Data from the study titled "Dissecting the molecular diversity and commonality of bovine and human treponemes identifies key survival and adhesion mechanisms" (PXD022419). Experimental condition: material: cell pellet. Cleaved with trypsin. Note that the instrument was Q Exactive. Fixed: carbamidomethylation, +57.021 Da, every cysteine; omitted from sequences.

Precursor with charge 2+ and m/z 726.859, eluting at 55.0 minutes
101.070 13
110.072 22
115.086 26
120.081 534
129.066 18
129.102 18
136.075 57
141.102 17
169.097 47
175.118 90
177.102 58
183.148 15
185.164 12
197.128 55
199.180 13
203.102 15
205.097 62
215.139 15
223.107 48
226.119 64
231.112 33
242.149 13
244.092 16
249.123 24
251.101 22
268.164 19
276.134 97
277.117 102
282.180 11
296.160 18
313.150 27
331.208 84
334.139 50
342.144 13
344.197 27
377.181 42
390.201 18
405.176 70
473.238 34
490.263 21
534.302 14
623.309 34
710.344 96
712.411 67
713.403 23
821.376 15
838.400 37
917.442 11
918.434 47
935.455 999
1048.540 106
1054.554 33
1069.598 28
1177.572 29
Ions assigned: 175.118 y1 +R, 331.208 y3 +GV, 623.309 y5 +YE, 710.344 y6 +S, 838.400 y7 +Q, 935.455 y8 +P, 1048.540 y9 +L, 1177.572 y10 +E, 129.066 b2 +AG, 276.134 b3 +F, 405.176 b4 +E, 821.376 y7-NH3, 917.442 y8-H2O, 918.434 y8-NH3, 101.070 a2, 377.181 a4, 177.102 int GF-CO, 205.097 int GF, 223.107 int SY-CO, 226.119 int PQ, 249.123 int FE-CO, 251.101 int SY, 277.117 int FE, 313.150 int PQS, 334.139 int GFE, 390.201 int FEL, 120.081 immonium F, 136.075 immonium Y
Candidates:
1. AGFELPQSYEGVR [very strong]
Modifications: none
Elemental formula: C65H97N17O21
Calculated mass: 1451.7045 Da
Intensity explained: 82%
Cleavages seen: 9 of 12
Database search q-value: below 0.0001
Measured neutral mass: 1451.703 Da
Order not shown by the fragments: A1-G2, Y9-E10, G11-V12